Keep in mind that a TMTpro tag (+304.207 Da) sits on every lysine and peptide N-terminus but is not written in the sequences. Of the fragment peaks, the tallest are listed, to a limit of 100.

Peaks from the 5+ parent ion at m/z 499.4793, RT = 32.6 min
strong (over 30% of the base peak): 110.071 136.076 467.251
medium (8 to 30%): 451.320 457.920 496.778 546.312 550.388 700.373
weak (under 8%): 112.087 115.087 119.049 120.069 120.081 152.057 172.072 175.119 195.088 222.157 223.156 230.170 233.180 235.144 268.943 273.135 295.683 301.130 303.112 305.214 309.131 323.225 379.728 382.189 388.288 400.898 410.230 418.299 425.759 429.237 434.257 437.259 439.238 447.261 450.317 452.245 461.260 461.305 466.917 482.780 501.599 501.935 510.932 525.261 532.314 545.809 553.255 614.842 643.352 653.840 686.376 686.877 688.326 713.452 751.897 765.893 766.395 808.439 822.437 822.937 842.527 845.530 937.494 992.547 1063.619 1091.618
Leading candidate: ERPAYAVHGNMLHYVK
Posterior probability: 0.99
Could also be: none close
Mods: only the fixed ones | Mass error: -0.3 ppm | Share of listed intensity explained: 79% | Bond coverage: 14 of 15 | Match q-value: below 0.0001 | From protein: Coatomer subunit alpha (COPA, P53621) | Protein positions: 322-337 | Organism: Homo sapiens | Measured neutral mass: 2492.360 Da | Order not fixed by the main ion series: P3-A4
Marked peaks: 110.07: imm. H, 112.09: imm. R-NH3, 136.08: imm. Y, 172.07: int(GN), 195.09: int(HG), 273.14: int(HY-CO), 295.68: b2++, 301.13: int(HY), 303.11: int(GNM), 305.21: cleaved tag, 309.13: int(HGN), 379.73: b4++, 382.19: int(MLH), 410.23: b8+++, 425.76: y4++, 429.24: b9+++, 434.26: b1+, 451.32: y1+, 461.26: b5++, 467.25: b10+++, 496.78: b6++, 510.93: b11+++, 546.31: b7++, 550.39: y2+, 614.84: b8++, 643.35: b9++, 700.37: b10++, 713.45: y3+, 765.89: b11++, 766.40: b11++ isotope, 822.44: b12++, 822.94: b12++ isotope, 992.55: b6+, 1063.62: a7+, 1091.62: b7+

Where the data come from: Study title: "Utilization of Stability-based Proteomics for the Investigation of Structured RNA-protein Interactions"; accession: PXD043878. This sample is of Homo sapiens origin. The sample: strain: LNCaP; material: nuclear lysate. Proteolysis: trypsin. Instrument and fragmentation method: Orbitrap Exploris 480, HCD.